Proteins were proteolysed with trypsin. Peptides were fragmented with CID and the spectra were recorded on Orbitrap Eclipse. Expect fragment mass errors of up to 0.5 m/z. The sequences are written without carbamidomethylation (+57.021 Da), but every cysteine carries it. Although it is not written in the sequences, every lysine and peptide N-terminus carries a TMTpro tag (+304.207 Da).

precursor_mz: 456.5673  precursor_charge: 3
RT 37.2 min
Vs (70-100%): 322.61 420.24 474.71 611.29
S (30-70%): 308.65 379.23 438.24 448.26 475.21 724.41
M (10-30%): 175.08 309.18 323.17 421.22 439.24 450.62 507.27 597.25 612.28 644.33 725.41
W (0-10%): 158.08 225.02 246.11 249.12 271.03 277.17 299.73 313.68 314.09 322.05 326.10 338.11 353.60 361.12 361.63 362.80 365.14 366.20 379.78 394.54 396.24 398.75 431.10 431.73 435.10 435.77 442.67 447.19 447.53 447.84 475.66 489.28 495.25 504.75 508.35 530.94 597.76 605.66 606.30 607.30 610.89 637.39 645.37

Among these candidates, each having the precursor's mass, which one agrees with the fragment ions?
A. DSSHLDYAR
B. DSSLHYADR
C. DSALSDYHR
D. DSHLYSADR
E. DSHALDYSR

Answer D: DSHLYSADR. Ion types: b and y; matched: 9 for A, 8 for B, 7 for C, 16 for D and 11 for E.

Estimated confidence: 99%
Peak identities: y1 at 175.08, y3 at 361.12, y4 at 448.26, y4++ at 225.02, y5 at 611.29, y6 at 724.41, y6++ at 362.80, y8++ at 474.71, b1 at 420.24, b2 at 507.27, b3 at 644.33, b3++ at 322.61, b4++ at 379.23, b8++ at 597.25, y1-NH3 at 158.08, b2-H2O at 489.28, precursor-H2O+++ at 450.62, b1 13C at 421.22, b2 13C at 508.35, y5 13C at 612.28, b3 13C at 645.37, y6 13C at 725.41